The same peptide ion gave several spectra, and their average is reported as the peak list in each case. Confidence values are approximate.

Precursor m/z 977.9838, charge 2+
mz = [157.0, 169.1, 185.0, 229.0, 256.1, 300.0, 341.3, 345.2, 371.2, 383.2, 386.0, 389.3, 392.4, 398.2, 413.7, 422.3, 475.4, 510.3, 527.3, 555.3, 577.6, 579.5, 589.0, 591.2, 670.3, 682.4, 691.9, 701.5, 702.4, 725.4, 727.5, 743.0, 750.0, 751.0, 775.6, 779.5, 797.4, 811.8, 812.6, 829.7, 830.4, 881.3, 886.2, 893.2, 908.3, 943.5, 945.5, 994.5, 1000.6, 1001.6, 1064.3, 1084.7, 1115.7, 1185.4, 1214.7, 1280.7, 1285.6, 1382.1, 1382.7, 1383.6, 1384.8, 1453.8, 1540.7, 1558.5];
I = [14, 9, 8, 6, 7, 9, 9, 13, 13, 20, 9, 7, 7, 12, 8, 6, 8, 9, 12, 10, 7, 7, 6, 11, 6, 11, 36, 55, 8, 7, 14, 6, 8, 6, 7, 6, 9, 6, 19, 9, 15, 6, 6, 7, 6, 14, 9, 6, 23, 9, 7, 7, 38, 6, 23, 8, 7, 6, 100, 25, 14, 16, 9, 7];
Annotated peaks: 475.4 y4, 701.5 y6 +PE, 830.4 y7 +E, 943.5 y8 +I, 1000.6 y9 +G, 1115.7 y10 +D, 1214.7 y11 +V, 1285.6 y12 +A, 1382.7 y13 +P, 691.9 y13(2+), 1453.8 y14 +A, 727.5 y14(2+), 1540.7 y15 +S, 886.2 y17(2+) +DN[+0.9840], 185.0 b2 +AL, 670.3 b7, 345.2 y3-NH3, 398.2 b4-NH3, 555.3 b6-H2O, 994.5 b11-H2O, 157.0 a2, 702.4 y6 13C, 1001.6 y9 13C, 1383.6 y13 13C
Assignment: ALDN[+0.9840]SAPAVDGIEPELQSK
Assignment confidence: confident, 99%
Molecular formula: C83H135N21O33
Theoretical neutral mass: 1953.9531 Da
Intensity explained: 58%
Cleavages seen: 12 of 18
From protein: NADH-quinone oxidoreductase subunit G (nuoG, P33602)
Protein positions: 464-482
Order not shown by the fragments: A1-L2, D3-N4, P14-E15, L16-K19

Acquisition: The sample analysed here came from Escherichia coli. For these spectra the fragmentation method was HCD. Fragment masses are of low resolution, good to about 0.5 m/z.